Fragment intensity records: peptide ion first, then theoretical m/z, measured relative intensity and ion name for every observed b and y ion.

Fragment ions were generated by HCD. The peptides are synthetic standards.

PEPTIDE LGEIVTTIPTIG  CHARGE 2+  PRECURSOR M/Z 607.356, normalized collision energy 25
171.113 (6) = b2
189.123 (23) = y2
290.171 (3) = y3
300.155 (17) = b3
387.224 (100) = y4
413.239 (13) = b4
500.308 (10) = y5
512.308 (18) = b5
601.356 (1) = y6
613.356 (6) = b6
702.403 (6) = y7
714.403 (13) = b7
801.472 (1) = y8
827.487 (29) = b8
1025.588 (11) = b10

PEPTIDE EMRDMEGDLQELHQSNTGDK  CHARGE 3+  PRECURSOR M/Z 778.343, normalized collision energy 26
147.113 (45) = y1
262.140 (10) = y2
319.161 (23) = y3
420.209 (7) = y4
443.704 (68) = y8²⁺
500.246 (48) = y9²⁺
539.221 (12) = b9²⁺
564.768 (10) = y10²⁺
603.250 (35) = b10²⁺
621.284 (51) = y6
628.797 (9) = y11²⁺
667.771 (43) = b11²⁺
685.339 (92) = y12²⁺
749.342 (70) = y7
792.302 (25) = b6
792.843 (66) = b13²⁺
856.872 (38) = b14²⁺
886.401 (100) = y8
901.405 (14) = y16²⁺
964.350 (85) = b8
999.485 (45) = y9
1036.444 (11) = b18²⁺
1093.958 (52) = b19²⁺
1334.535 (29) = b11

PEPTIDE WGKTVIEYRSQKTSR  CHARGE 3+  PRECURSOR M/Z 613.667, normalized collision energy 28
175.119 (11) = y1
372.203 (6) = b3
473.251 (6) = b4
513.278 (40) = y8²⁺
577.799 (12) = y9²⁺
634.341 (37) = y10²⁺
683.875 (47) = y11²⁺
734.399 (100) = y12²⁺
798.447 (24) = y13²⁺
814.446 (7) = b7
826.958 (57) = y14²⁺
832.941 (16) = b14²⁺

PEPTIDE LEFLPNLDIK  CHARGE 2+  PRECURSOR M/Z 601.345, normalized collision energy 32
147.113 (26) = y1
243.134 (70) = b2
260.197 (17) = y2
350.205 (11) = y6²⁺
390.202 (25) = b3
488.308 (4) = y4
699.404 (100) = y6
812.488 (14) = y7
959.556 (45) = y8

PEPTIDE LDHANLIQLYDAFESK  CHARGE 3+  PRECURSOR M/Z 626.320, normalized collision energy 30
147.113 (6) = y1
219.111 (3) = b4²⁺
229.118 (3) = b2
234.145 (14) = y2
332.674 (6) = b6²⁺
363.187 (7) = y3
366.177 (2) = b3
389.216 (7) = b7²⁺
430.195 (7) = y7²⁺
437.214 (3) = b4
453.246 (15) = b8²⁺
486.737 (2) = y8²⁺
509.788 (5) = b9²⁺
510.256 (11) = y4
550.767 (2) = y9²⁺
551.257 (20) = b5
581.293 (24) = y5
607.309 (2) = y10²⁺
664.341 (100) = b6
684.351 (2) = b12²⁺
696.320 (49) = y6
777.425 (36) = b7
859.383 (63) = y7
905.484 (25) = b8
972.467 (37) = y8
1018.568 (8) = b9
1100.526 (23) = y9

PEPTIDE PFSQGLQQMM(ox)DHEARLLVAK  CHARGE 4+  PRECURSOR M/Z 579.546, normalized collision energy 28
147.113 (40) = y1
218.150 (20) = y2
245.128 (49) = b2
317.218 (19) = y3
332.160 (22) = b3
385.766 (19) = y7²⁺
450.287 (5) = y8²⁺
460.219 (18) = b4
477.248 (19) = y12³⁺
517.241 (80) = b5
518.817 (33) = y9²⁺
519.934 (4) = y13³⁺
562.620 (7) = y14³⁺
576.330 (29) = y10²⁺
600.315 (5) = y15³⁺
619.322 (17) = y16³⁺
630.325 (46) = b6
649.848 (66) = y11²⁺
662.008 (6) = y17³⁺
691.019 (50) = y18³⁺
700.012 (5) = b18³⁺
715.368 (100) = y12²⁺
723.691 (11) = b19³⁺
740.042 (38) = y19³⁺
758.383 (25) = b7
773.327 (12) = b13²⁺
779.397 (98) = y13²⁺
843.427 (61) = y14²⁺
886.442 (16) = b8
899.969 (7) = y15²⁺
928.479 (49) = y16²⁺
1036.626 (5) = y9

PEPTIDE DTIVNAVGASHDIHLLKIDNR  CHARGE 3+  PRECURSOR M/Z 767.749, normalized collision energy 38
175.119 (15) = y1
217.082 (34) = b2
289.162 (100) = y2
330.166 (25) = b3
404.189 (12) = y3
429.234 (6) = b4
504.801 (3) = y8²⁺
517.273 (16) = y4
543.277 (1) = b5
561.343 (2) = y9²⁺
614.314 (7) = b6
618.857 (3) = y10²⁺
645.368 (24) = y5
687.386 (11) = y11²⁺
730.902 (8) = y12²⁺
758.452 (28) = y6
766.421 (3) = y13²⁺
794.931 (19) = y14²⁺
844.466 (12) = y15²⁺
871.536 (25) = y7
879.984 (6) = y16²⁺
937.006 (8) = y17²⁺
986.540 (4) = y18²⁺
1008.595 (32) = y8
1121.679 (19) = y9
1236.706 (14) = y10
1373.765 (5) = y11
1460.797 (5) = y12
1588.855 (6) = y14